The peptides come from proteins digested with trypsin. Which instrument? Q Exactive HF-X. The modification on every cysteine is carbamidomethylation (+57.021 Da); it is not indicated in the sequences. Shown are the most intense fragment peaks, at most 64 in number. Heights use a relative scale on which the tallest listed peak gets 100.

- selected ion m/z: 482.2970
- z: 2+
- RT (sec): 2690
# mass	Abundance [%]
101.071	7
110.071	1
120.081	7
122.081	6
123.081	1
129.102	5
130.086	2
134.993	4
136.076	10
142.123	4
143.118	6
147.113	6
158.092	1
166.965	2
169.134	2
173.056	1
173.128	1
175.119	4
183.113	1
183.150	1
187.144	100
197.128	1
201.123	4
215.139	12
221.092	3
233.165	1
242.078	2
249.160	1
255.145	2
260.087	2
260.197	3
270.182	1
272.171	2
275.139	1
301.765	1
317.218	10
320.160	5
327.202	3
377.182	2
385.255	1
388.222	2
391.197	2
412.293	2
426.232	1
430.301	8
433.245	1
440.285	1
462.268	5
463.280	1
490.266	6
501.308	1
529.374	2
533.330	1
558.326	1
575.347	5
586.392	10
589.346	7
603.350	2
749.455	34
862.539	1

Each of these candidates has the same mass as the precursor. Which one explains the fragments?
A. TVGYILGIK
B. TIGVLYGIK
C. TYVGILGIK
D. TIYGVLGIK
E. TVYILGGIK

TIYGVLGIK, listed as D.

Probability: 0.99
Fragment matches: 187.144 [a2], 749.455 [y7], 215.139 [b2], 586.392 [y6], 317.218 [y3], 136.076 [imm. Y], 430.301 [y4], 147.113 [y1], 320.160 [int YGV], 129.102 [y1-H2O], 221.092 [int YG], 327.202 [int GVLG], 260.197 [y2], 130.086 [y1-NH3], 529.374 [y5], 412.293 [y4-H2O], 270.182 [int GVL], 433.245 [int IYGV], 197.128 [b2-H2O], 862.539 [y8]